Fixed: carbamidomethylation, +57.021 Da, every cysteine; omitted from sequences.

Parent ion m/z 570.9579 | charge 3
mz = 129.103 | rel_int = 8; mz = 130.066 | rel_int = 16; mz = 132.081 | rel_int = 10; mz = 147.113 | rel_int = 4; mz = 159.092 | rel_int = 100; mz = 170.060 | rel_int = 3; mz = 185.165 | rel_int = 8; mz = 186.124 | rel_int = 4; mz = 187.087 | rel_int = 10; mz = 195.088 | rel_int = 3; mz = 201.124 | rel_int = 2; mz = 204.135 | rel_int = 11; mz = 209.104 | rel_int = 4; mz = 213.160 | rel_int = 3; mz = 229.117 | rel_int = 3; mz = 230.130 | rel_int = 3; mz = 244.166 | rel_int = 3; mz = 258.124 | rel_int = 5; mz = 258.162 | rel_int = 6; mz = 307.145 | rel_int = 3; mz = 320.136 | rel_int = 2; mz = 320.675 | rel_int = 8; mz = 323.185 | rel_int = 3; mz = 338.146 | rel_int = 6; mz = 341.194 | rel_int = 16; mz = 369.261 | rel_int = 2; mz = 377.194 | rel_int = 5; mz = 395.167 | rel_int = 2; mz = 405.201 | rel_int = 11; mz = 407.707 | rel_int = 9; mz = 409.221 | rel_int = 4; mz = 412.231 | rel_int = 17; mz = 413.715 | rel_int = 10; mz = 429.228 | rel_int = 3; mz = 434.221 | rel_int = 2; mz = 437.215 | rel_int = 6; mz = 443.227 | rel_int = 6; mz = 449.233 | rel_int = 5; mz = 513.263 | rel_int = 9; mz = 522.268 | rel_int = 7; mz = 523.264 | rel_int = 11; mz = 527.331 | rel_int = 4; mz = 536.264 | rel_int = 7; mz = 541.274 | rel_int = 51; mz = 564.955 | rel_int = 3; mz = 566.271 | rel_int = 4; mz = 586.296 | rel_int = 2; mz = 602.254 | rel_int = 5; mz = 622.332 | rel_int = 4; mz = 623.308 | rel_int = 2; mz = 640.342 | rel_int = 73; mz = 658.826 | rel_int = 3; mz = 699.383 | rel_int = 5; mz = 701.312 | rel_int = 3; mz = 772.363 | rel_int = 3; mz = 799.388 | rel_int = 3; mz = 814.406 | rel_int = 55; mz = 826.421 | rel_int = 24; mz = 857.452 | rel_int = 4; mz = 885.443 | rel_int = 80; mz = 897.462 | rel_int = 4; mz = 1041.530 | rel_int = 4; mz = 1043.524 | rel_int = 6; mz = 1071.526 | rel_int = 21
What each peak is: {"129.103": "y1-H2O+", "147.113": "y1+", "159.092": "imm W", "185.165": "a2+", "186.124": "y2-H2O+", "195.088": "int. HG", "201.124": "int. VE-CO", "204.135": "y2+", "209.104": "int. AH", "213.160": "b2+", "229.117": "int. VE", "230.130": "int. AW-CO", "258.124": "int. AW", "320.136": "int. EAH-H2O", "320.675": "y6++", "323.185": "y3-H2O+", "338.146": "int. EAH", "341.194": "y3+", "369.261": "b3+", "395.167": "int. EAHG", "405.201": "y7-NH3++", "407.707": "b8++", "412.231": "y4+", "413.715": "y7++", "434.221": "b9-H2O++", "437.215": "int. VEAH", "443.227": "b9++", "449.233": "y8++", "523.264": "y5-H2O+", "527.331": "b5+", "536.264": "b10++", "541.274": "y5+", "564.955": "parent-H2O+++", "622.332": "y6-H2O+", "640.342": "y6+", "699.383": "b7+", "799.388": "y15++", "814.406": "b8+", "826.421": "y7+", "857.452": "a9+", "885.443": "b9+", "897.462": "y8+", "1043.524": "a10+", "1071.526": "b10+"}
Candidate: IVRASN[Deamidated]GDAWVEAHGK
Est. probability: 95%
Alternatives: none close
Chemical formula: C74H115N23O24 | Share of listed intensity explained: 86% | Backbone bonds with an ion: 13 of 15 | Precursor neutral mass: 1709.852 Da

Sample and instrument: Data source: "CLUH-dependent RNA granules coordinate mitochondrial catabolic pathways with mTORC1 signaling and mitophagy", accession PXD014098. Sample source (organism): Mus musculus. Sample details: material: primary hepatocytes; genotype: liver-specific Cluh knockout. The digesting enzyme was trypsin. Which instrument and fragmentation? Q Exactive and HCD.